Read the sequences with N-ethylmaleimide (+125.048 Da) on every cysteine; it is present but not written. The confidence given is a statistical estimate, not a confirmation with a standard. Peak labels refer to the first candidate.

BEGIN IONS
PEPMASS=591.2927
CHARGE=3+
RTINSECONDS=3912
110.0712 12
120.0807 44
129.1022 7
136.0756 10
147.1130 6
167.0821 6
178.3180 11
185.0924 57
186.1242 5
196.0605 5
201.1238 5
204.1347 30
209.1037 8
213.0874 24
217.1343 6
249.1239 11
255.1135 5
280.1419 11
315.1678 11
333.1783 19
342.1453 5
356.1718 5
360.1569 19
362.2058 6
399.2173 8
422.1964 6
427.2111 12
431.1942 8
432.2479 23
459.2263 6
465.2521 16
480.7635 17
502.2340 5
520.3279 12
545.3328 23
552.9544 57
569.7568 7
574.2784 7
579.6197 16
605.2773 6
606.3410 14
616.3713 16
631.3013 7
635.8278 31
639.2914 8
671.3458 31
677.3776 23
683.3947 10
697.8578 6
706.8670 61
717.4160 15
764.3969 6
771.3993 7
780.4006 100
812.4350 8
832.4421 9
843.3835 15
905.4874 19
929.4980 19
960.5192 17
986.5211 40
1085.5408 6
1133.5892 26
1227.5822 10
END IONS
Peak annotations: 147.1130 [y1], 204.1347 [y2], 333.1783 [y3], 432.2479 [y4], 545.3328 [y5], 616.3713 [y6], 717.4160 [y7], 832.4421 [y8], 929.4980 [y9], 465.2521 [y9²⁺], 986.5211 [y10], 1133.5892 [y11], 635.8278 [y12²⁺], 671.3458 [y13²⁺], 706.8670 [y14²⁺], 780.4006 [y15²⁺], 552.9544 [y16³⁺], 213.0874 [b2], 360.1569 [b3], 431.1942 [b4], 502.2340 [b5], 639.2914 [b6], 843.3835 [b8], 422.1964 [b8²⁺], 129.1022 [y1-H2O], 186.1242 [y2-H2O], 315.1678 [y3-H2O], 697.8578 [y14-H2O²⁺], 771.3993 [y15-H2O²⁺], 342.1453 [b3-H2O], 569.7568 [b11-H2O²⁺], 605.2773 [b12-H2O²⁺], 185.0924 [a2], 209.1037 [internal AH], 280.1419 [internal AAH], 356.1718 [internal AHF], 427.2111 [internal FAAH], 110.0712 [imm(H)], 120.0807 [imm(F)]
Likeliest peptide: DPFAAHFGPDTALVEGK
Certainty: very high, 98%
Precursor mass error: -0.8 ppm
Share of listed intensity explained: 76%
Bond coverage: 16 of 16
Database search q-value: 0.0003
Measured neutral mass: 1770.856 Da

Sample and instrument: The study covers Yarrowia lipolytica and Rhodotorula toruloides. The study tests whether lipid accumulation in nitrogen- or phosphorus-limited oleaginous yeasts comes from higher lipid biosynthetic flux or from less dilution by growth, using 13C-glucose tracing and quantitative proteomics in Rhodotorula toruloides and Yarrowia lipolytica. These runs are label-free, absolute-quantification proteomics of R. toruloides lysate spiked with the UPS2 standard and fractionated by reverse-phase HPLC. Experimental condition: strain: IFO0880; material: cells; method: label-free data-dependent acquisition, Orbitrap Fusion Lumos. Proteins were subjected to digestion with trypsin. These are HCD spectra.